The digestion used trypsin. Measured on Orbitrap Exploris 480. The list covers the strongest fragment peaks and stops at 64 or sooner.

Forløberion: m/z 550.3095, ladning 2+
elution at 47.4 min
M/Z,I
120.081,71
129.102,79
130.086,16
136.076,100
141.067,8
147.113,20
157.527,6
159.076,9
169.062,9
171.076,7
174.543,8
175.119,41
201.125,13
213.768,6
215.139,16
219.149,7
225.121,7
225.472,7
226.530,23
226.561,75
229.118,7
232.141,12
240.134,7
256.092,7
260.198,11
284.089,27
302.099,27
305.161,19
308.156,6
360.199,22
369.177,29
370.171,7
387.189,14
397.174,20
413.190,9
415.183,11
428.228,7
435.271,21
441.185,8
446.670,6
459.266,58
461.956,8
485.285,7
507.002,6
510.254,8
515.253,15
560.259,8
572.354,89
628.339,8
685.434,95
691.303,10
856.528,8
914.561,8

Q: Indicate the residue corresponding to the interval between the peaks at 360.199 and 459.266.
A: Difference 99.067, in line with valine (V) (residue mass 99.068).

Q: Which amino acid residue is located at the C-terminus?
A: Residue: arginine (R).

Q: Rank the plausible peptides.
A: EGDILIVQGR
How sure: 0.99

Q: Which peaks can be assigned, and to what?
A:
mz,ion
685.434,y(6)
572.354,y(5)
459.266,y(4)
175.119,y(1)
284.089,b(3)-18
302.099,b(3)
360.199,y(3)
397.174,b(4)-18
387.189,a(4)
232.141,y(2)
415.183,b(4)
169.062,b(2)-18
159.076,a(2)
510.254,b(5)-18

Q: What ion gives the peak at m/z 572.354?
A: m/z: 572.354 | Ion: y(5) | Description: the last 5 residues (IVQGR), charge 1+